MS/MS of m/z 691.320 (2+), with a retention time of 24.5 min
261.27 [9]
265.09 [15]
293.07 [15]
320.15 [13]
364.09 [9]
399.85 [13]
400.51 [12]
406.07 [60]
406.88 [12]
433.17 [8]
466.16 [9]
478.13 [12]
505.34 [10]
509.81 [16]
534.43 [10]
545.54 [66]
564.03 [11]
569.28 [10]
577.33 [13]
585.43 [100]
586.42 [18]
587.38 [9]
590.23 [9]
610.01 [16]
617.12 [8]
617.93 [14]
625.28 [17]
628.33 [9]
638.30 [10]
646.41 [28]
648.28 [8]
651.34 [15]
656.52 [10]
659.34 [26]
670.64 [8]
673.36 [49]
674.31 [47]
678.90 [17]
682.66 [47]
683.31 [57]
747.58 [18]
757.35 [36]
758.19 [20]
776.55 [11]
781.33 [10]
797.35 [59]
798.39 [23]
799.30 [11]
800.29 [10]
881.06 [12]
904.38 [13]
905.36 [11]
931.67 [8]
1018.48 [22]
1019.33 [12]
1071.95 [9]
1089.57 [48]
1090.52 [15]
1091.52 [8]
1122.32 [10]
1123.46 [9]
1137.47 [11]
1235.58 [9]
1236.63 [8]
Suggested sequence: YEANM(ox)GDPEVLK, secure, 99%
Chemical formula: C59H92N14O22S; Theoretical neutral mass: 1380.6231 Da; Explained intensity: 48%; Backbone bonds with an ion: 7 of 11; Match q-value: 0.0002; Source protein: Clostripain (cloSI, P09870); Protein positions: 143-154; Organism: Hathewaya histolytica; Observed mass: 1380.625 Da; Order not shown by the fragments: G6-D7, P8-L11
Fragment annotation:
a2 265.09
b2 293.07
b3 364.09
b4 478.13
y9++ 509.81
y10++ 545.54
y5 585.43
y5 M+1 586.42
y11++ 610.01
b5 625.28
p-H2O++ 682.66
y7 757.35
y7 M+1 758.19
b7 797.35
b7 M+1 798.39
y8 904.38
y9 1018.48
y9 M+1 1019.33
y10 1089.57
y10 M+1 1090.52
b11 1235.58
b11 M+1 1236.63

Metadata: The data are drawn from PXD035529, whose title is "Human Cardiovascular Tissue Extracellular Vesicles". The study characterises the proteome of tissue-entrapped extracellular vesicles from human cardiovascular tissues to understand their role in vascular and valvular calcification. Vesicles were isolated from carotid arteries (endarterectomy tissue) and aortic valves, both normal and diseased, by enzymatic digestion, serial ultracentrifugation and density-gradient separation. Conditions of this sample: organism: Homo sapiens; material: aortic valve tissue extracellular vesicles. Enzyme: trypsin. These are CID spectra acquired on Orbitrap Fusion Lumos. Fragment tolerance: 0.5 m/z.